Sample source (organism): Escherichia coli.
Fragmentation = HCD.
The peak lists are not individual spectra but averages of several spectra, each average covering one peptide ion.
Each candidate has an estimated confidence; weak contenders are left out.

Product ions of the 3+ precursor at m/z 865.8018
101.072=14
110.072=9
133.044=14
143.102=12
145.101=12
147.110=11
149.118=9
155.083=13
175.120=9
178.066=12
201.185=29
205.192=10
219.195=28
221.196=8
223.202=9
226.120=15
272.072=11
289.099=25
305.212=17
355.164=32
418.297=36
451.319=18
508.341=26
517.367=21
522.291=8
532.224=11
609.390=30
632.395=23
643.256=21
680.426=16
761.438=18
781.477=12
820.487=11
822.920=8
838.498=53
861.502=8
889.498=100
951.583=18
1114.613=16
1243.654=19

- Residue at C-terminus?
  That is lysine (K).

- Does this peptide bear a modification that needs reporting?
  Yes. On the peptide: an iTRAQ 8-plex tag on the N-terminus, carbamidomethylation on C10 and an iTRAQ 8-plex tag on K19.

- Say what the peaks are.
  - 451.319: y1 +K[iTRAQ8plex]
- 508.341: y2 +G
- 609.390: y3 +T
- 680.426: y4 +A
- 781.477: y5 +T
- 838.498: y6 +G
- 951.583: y7 +I
- 418.297: b1 +[iTRAQ8plex]-I
- 517.367: b2 +V
- 632.395: b3 +D
- 761.438: b4 +E
- 889.498: b5 +Q
- 1114.613: b8 +PGA
- 1243.654: b9 +E
- 820.487: y6-H2O
- 861.502: a5
- 155.083: internal-PG
- 226.120: internal-QP
- 289.099: internal-C[Carbamidomethyl]Q
- 355.164: internal-EQP
- 643.256: internal-PGAEC[Carbamidomethyl]Q
- 101.072: Imm-Q
- 133.044: Imm-C(cam)
- 305.212: intact tag

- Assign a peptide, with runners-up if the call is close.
  [iTRAQ8plex]-IVDEQPGAEC[Carbamidomethyl]QLIGTATGK[iTRAQ8plex] (prob. 99%)

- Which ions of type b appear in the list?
  b1, b2, b3, b4, b5, b8 and b9.